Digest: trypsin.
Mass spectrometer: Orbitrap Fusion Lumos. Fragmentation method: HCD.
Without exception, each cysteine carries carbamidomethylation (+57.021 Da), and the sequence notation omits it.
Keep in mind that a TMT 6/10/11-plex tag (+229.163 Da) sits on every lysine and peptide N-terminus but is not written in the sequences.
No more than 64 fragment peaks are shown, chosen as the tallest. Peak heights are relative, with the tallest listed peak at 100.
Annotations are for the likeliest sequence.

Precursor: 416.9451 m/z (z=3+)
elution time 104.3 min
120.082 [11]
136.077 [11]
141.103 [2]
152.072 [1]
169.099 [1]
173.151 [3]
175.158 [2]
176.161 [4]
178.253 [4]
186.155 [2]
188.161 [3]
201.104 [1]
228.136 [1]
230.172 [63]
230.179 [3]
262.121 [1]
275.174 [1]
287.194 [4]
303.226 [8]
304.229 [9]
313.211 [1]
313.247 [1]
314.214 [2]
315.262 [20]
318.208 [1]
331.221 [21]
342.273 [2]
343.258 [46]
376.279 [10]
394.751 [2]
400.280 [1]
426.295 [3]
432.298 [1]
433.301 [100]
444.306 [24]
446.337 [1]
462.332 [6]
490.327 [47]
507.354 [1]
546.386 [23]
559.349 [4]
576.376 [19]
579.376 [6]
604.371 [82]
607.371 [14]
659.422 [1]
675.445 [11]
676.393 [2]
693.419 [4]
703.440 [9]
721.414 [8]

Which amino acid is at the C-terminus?
The residue is lysine (K).

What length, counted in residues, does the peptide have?
Residue count: 7.

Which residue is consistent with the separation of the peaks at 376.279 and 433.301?
Observed 57.022, residue mass 57.021, matched to glycine (G).

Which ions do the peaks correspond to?
120.082 [immonium F] | 230.172 [whole tag] | 262.121 [int FN] | 315.262 [a1] | 343.258 [b1] | 376.279 [y1] | 433.301 [y2] | 462.332 [a2] | 490.327 [b2] | 546.386 [y3] | 576.376 [a3] | 604.371 [b3] | 675.445 [a4] | 703.440 [b4]

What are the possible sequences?
  IFNVLGK, very strong